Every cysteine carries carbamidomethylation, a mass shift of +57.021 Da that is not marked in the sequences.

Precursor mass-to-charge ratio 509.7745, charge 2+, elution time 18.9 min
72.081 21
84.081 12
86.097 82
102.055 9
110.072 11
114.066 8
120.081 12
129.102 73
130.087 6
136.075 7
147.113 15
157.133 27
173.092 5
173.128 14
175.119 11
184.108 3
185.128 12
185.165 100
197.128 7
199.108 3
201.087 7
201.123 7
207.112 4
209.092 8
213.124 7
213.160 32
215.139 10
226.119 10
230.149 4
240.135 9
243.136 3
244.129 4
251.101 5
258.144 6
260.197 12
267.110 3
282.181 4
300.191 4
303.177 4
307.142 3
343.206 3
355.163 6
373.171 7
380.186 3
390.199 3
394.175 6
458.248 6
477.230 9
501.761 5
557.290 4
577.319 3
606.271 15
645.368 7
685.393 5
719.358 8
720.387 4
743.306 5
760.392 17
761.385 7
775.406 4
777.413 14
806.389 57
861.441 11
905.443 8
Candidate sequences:
- LVSIESNEK (prob. 99%)
Modifications: none
Formula: C43H75N11O17
Calculated mass: 1017.5342 Da
Explained intensity: 62%
Bonds covered: 6 of 8
Protein: C-type lectin domain-containing protein (PSYICH_LOCUS13351, A0A9P0D7W0)
Protein's organism: Psylliodes chrysocephalus
Stretches of unproven order: L1-V2, N7-E8
Identified fragments: 147.113 -> y1, 390.199 -> y3, 477.230 -> y4, 606.271 -> y5, 719.358 -> y6, 806.389 -> y7, 213.160 -> b2, 300.191 -> b3, 129.102 -> y1-H2O, 130.087 -> y1-NH3, 258.144 -> y2-H2O, 373.171 -> y3-NH3, 282.181 -> b3-H2O, 185.165 -> a2, 173.128 -> int(SI-CO), 201.123 -> int(SI), 215.139 -> int(IE-CO), 243.136 -> int(IE), 72.081 -> Imm-V, 84.081 -> Imm-K-NH3, 86.097 -> Imm-L/I, 102.055 -> Imm-E

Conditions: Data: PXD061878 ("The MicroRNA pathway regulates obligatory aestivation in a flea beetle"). The sample under study is from Psylliodes chrysocephalus. Sample details: material: whole body, adult females (pool of 4). Proteins were cut into peptides with trypsin. Setup: Q Exactive, HCD.